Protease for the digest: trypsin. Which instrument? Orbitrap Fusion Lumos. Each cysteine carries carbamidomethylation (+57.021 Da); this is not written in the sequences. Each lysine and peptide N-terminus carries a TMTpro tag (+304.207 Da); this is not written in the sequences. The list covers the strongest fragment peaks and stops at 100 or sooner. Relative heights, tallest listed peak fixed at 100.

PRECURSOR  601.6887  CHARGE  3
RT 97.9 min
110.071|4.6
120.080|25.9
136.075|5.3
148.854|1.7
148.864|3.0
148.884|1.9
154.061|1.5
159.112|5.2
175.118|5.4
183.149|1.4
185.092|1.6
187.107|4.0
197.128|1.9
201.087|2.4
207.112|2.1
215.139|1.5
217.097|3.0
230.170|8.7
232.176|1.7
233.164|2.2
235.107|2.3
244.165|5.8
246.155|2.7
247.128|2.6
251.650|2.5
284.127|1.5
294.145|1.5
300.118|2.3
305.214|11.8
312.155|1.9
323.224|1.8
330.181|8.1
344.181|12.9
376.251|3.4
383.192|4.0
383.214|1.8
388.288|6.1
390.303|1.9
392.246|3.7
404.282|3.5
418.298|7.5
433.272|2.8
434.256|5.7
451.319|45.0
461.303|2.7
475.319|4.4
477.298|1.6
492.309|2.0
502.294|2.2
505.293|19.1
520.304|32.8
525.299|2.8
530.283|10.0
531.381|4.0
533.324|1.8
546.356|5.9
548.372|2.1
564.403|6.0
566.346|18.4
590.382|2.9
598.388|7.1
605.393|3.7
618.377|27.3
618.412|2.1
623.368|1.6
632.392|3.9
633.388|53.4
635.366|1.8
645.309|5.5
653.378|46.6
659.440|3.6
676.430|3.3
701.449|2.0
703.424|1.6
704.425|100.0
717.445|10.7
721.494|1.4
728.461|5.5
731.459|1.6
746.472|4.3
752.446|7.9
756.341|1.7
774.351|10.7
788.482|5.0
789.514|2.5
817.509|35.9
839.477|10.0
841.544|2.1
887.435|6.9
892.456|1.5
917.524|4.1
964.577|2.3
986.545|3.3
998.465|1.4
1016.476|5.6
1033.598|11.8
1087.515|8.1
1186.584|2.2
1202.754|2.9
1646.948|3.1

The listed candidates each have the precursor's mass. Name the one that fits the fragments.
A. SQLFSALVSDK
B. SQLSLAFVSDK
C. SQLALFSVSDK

SQLALFSVSDK (C). Ion matches (b and y): 8 for A, 7 for B and 12 for C.

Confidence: 99%
Explained peaks:
120.080  imm F
159.112  internal SV-CO
187.107  internal SV
207.112  internal FS-CO
217.097  internal FS-H2O
235.107  internal FS
305.214  tag ion
392.246  b1
451.319  y1
492.309  a2
502.294  b2-H2O
520.304  b2
566.346  y2
605.393  a3
633.388  b3
635.366  y3-H2O
653.378  y3
676.430  a4
704.425  b4
752.446  y4
789.514  a5
817.509  b5
839.477  y5
964.577  b6
986.545  y6
1033.598  b7-H2O